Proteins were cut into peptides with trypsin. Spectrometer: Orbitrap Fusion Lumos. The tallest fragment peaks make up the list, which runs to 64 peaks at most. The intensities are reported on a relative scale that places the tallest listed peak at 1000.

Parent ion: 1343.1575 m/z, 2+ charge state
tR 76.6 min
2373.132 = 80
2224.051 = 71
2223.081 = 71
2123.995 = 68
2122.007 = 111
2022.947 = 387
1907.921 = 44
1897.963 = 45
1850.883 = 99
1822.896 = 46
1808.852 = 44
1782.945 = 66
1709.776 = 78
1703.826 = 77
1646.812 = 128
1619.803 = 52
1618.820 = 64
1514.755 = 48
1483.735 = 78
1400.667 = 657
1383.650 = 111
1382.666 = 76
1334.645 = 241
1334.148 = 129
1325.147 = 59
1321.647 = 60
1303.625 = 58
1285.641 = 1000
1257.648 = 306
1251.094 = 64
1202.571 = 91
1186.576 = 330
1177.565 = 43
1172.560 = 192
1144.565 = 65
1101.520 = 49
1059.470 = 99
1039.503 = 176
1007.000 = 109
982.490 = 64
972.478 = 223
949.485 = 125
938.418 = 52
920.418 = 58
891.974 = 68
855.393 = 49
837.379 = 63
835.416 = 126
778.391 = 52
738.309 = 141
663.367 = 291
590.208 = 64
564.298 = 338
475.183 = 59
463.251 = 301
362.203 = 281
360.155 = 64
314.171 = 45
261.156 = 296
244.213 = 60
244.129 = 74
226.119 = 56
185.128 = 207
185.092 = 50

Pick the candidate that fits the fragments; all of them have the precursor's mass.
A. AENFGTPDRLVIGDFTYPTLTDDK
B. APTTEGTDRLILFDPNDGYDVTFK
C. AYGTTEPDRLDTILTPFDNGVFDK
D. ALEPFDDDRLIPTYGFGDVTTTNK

Answer: D
Matched fragment ions of the b and y series: 1 for A, 0 for B, 0 for C and 32 for D.

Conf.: 0.99
Fragment ions: 185.13 [b2], 244.13 [y2-NH3], 261.16 [y2], 314.17 [b3], 360.16 [internal PFD], 362.20 [y3], 463.25 [y4], 475.18 [internal PFDD], 564.30 [y5], 590.21 [internal PFDDD], 663.37 [y6], 778.39 [y7], 835.42 [y8], 891.97 [y16²⁺], 949.49 [y17²⁺], 982.49 [y9], 1007.00 [y18²⁺], 1039.50 [y10], 1059.47 [b9], 1144.57 [a10], 1172.56 [b10], 1177.57 [y21-H2O²⁺], 1186.58 [y21²⁺], 1202.57 [y11], 1251.09 [y22²⁺], 1257.65 [a11], 1285.64 [b11], 1303.63 [y12], 1334.15 [parent-H2O²⁺], 1334.65 [parent-NH3²⁺], 1382.67 [y13-H2O], 1383.65 [y13-NH3], 1400.67 [y13], 1483.74 [b13], 1618.82 [a14], 1646.81 [b14], 1703.83 [b15], 1782.95 [y16], 1822.90 [a16], 1850.88 [b16], 1897.96 [y17], 1907.92 [b17], 2022.95 [b18], 2122.01 [b19], 2223.08 [b20]